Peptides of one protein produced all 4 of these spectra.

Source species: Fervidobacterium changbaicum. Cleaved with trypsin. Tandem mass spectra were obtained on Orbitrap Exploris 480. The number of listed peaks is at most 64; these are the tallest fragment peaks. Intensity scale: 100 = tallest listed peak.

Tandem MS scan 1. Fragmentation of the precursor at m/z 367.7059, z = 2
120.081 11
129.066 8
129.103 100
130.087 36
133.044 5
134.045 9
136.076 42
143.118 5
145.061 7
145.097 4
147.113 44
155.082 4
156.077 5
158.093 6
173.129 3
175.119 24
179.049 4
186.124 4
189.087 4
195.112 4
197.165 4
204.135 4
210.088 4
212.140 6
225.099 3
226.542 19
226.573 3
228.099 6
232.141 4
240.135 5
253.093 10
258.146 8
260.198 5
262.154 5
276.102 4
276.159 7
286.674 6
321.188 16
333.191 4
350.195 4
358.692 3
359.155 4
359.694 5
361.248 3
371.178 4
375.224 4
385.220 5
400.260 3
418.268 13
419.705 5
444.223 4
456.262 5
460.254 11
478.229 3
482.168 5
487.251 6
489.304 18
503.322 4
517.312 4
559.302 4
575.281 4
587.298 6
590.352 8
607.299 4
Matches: {"GSTAGTIK": 0.99}
Peak identities:
120.081 11 unknown
129.066 8 unknown
129.103 100 y(1)-H2O
130.087 36 y(1)-NH3
133.044 5 unknown
134.045 9 unknown
136.076 42 unknown
143.118 5 unknown
145.061 7 b(2)
145.097 4 unknown
147.113 44 y(1)
155.082 4 unknown
156.077 5 unknown
158.093 6 unknown
173.129 3 unknown
175.119 24 unknown
179.049 4 unknown
186.124 4 unknown
189.087 4 unknown
195.112 4 unknown
197.165 4 unknown
204.135 4 unknown
210.088 4 unknown
212.140 6 unknown
225.099 3 unknown
226.542 19 unknown
226.573 3 unknown
228.099 6 b(3)-H2O
232.141 4 unknown
240.135 5 unknown
253.093 10 unknown
258.146 8 unknown
260.198 5 y(2)
262.154 5 unknown
276.102 4 unknown
276.159 7 unknown
286.674 6 y(6)-H2O 2+
321.188 16 unknown
333.191 4 unknown
350.195 4 unknown
358.692 3 unknown
359.155 4 unknown
359.694 5 unknown
361.248 3 y(3)
371.178 4 unknown
375.224 4 unknown
385.220 5 unknown
400.260 3 y(4)-H2O
418.268 13 y(4)
419.705 5 unknown
444.223 4 unknown
456.262 5 unknown
460.254 11 unknown
478.229 3 unknown
482.168 5 unknown
487.251 6 unknown
489.304 18 y(5)
503.322 4 unknown
517.312 4 unknown
559.302 4 unknown
575.281 4 unknown
587.298 6 unknown
590.352 8 y(6)
607.299 4 unknown

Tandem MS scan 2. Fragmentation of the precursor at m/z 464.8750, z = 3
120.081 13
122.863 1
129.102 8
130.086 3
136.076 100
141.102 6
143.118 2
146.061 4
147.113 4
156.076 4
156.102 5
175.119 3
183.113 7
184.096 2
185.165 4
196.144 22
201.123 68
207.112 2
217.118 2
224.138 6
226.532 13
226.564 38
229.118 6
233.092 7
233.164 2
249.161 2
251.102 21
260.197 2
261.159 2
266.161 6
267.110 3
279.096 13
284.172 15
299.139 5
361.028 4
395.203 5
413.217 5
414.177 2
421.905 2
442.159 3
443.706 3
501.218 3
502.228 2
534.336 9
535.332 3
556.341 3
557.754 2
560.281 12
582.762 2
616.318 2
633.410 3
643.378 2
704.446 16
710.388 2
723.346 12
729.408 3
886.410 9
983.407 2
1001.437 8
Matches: {"DLYDYYFEHK": 0.99}
Peak identities:
120.081 13 imm. F
122.863 1 unknown
129.102 8 y(1)-H2O
130.086 3 y(1)-NH3
136.076 100 imm. Y
141.102 6 unknown
143.118 2 unknown
146.061 4 unknown
147.113 4 y(1)
156.076 4 unknown
156.102 5 unknown
175.119 3 unknown
183.113 7 unknown
184.096 2 unknown
185.165 4 unknown
196.144 22 unknown
201.123 68 a(2)
207.112 2 y(3) 2+
217.118 2 unknown
224.138 6 unknown
226.532 13 unknown
226.564 38 unknown
229.118 6 b(2)
233.092 7 unknown
233.164 2 unknown
249.161 2 unknown
251.102 21 int(YD-CO)
260.197 2 unknown
261.159 2 unknown
266.161 6 y(2)-H2O
267.110 3 int(EH)
279.096 13 int(YD)
284.172 15 y(2)
299.139 5 unknown
361.028 4 unknown
395.203 5 y(3)-H2O
413.217 5 y(3)
414.177 2 int(FEH)
421.905 2 unknown
442.159 3 int(YDY)
443.706 3 y(6) 2+
501.218 3 y(7) 2+
502.228 2 unknown
534.336 9 unknown
535.332 3 unknown
556.341 3 unknown
557.754 2 unknown
560.281 12 y(4)
582.762 2 y(8) 2+
616.318 2 unknown
633.410 3 unknown
643.378 2 unknown
704.446 16 unknown
710.388 2 unknown
723.346 12 y(5)
729.408 3 unknown
886.410 9 y(6)
983.407 2 y(7)-H2O
1001.437 8 y(7)

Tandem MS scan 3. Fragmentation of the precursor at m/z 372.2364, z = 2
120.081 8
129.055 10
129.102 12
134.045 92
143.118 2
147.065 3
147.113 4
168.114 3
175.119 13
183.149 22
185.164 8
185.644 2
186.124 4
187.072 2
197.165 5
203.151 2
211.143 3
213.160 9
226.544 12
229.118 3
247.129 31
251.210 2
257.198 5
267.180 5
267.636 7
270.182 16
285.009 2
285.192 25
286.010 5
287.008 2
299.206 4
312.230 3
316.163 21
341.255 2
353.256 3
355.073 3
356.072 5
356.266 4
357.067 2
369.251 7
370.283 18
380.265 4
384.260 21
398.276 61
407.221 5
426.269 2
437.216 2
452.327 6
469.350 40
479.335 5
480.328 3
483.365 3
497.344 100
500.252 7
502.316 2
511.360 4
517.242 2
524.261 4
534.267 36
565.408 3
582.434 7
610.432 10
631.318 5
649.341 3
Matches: {"KGVIVLD": 0.95}
Peak identities:
120.081 8 unknown
129.055 10 unknown
129.102 12 unknown
134.045 92 y(1)
143.118 2 unknown
147.065 3 unknown
147.113 4 unknown
168.114 3 b(2)-H2O
175.119 13 unknown
183.149 22 unknown
185.164 8 int(VI-CO)
185.644 2 unknown
186.124 4 b(2)
187.072 2 unknown
197.165 5 unknown
203.151 2 unknown
211.143 3 unknown
213.160 9 int(VI)
226.544 12 unknown
229.118 3 y(2)-H2O
247.129 31 y(2)
251.210 2 unknown
257.198 5 a(3)
267.180 5 b(3)-H2O
267.636 7 unknown
270.182 16 int(GVI)
285.009 2 unknown
285.192 25 b(3)
286.010 5 unknown
287.008 2 unknown
299.206 4 unknown
312.230 3 int(VIV)
316.163 21 unknown
341.255 2 unknown
353.256 3 unknown
355.073 3 unknown
356.072 5 unknown
356.266 4 unknown
357.067 2 unknown
369.251 7 int(GVIV)
370.283 18 a(4)
380.265 4 b(4)-H2O
384.260 21 unknown
398.276 61 b(4)
407.221 5 unknown
426.269 2 unknown
437.216 2 unknown
452.327 6 unknown
469.350 40 a(5)
479.335 5 b(5)-H2O
480.328 3 unknown
483.365 3 unknown
497.344 100 b(5)
500.252 7 unknown
502.316 2 unknown
511.360 4 unknown
517.242 2 unknown
524.261 4 unknown
534.267 36 unknown
565.408 3 unknown
582.434 7 a(6)
610.432 10 b(6)
631.318 5 unknown
649.341 3 unknown

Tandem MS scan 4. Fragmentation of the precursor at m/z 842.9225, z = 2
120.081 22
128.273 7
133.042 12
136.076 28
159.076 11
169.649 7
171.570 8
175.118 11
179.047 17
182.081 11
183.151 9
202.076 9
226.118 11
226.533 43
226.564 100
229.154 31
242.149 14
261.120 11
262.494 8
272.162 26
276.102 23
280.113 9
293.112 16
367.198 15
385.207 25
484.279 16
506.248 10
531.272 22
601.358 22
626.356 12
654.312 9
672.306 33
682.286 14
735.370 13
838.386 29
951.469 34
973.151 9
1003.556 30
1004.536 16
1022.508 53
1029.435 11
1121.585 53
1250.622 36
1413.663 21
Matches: {"SALYEVALRPQMGSY": 0.99}
Peak identities:
120.081 22 unknown
128.273 7 unknown
133.042 12 unknown
136.076 28 imm. Y
159.076 11 b(2)
169.649 7 unknown
171.570 8 unknown
175.118 11 unknown
179.047 17 unknown
182.081 11 y(1)
183.151 9 unknown
202.076 9 unknown
226.118 11 unknown
226.533 43 unknown
226.564 100 unknown
229.154 31 unknown
242.149 14 unknown
261.120 11 unknown
262.494 8 unknown
272.162 26 b(3)
276.102 23 int(MGS)
280.113 9 unknown
293.112 16 unknown
367.198 15 unknown
385.207 25 unknown
484.279 16 unknown
506.248 10 unknown
531.272 22 unknown
601.358 22 unknown
626.356 12 unknown
654.312 9 unknown
672.306 33 unknown
682.286 14 y(6)
735.370 13 unknown
838.386 29 y(7)
951.469 34 y(8)
973.151 9 unknown
1003.556 30 b(9)
1004.536 16 unknown
1022.508 53 y(9)
1029.435 11 unknown
1121.585 53 y(10)
1250.622 36 y(11)
1413.663 21 y(12)

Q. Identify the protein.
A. Pyruvate synthase subunit PorA (porA, A0ABX5QS07).

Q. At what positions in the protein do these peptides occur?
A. DLYDYYFEHK (213-222), GSTAGTIK (270-277), KGVIVLD (314-320), SALYEVALRPQMGSY (337-351).

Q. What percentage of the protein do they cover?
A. 10% coverage, from 40 of 389 residues.